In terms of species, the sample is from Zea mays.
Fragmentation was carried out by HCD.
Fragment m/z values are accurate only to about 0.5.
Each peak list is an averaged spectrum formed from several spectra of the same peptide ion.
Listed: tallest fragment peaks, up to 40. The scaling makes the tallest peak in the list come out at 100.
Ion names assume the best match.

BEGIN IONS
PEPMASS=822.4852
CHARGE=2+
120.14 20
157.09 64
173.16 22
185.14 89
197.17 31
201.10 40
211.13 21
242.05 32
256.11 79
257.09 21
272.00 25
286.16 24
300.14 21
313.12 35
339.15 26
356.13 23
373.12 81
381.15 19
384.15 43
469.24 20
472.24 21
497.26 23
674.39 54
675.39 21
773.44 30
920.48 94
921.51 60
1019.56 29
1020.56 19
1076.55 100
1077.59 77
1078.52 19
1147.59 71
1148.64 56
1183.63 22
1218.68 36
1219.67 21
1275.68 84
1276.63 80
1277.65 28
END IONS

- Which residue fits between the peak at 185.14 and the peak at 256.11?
  Measured gap 70.97 versus residue mass 71.04: a match to alanine (A).

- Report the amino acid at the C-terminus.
  F (phenylalanine).

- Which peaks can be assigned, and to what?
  {"y6": 674.39, "y7 +V": 773.44, "y8 +F": 920.48, "y9 +V": 1019.56, "y10 +G": 1076.55, "y11 +A": 1147.59, "y12 +A": 1218.68, "y13 +G": 1275.68, "b2 +AL": 185.14, "b3 +A": 256.11, "b6 +LGA": 497.26, "b13": 1183.63, "a2": 157.09, "a6": 469.24, "imm F": 120.14, "y6 isotope": 675.39, "y8 isotope": 921.51, "y9 isotope": 1020.56, "y10 isotope": 1077.59, "y11 isotope": 1148.64, "y12 isotope": 1219.67, "y13 isotope": 1276.63}

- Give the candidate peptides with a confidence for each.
  ALALGAAGVFVGRPVVF (very high, 99%)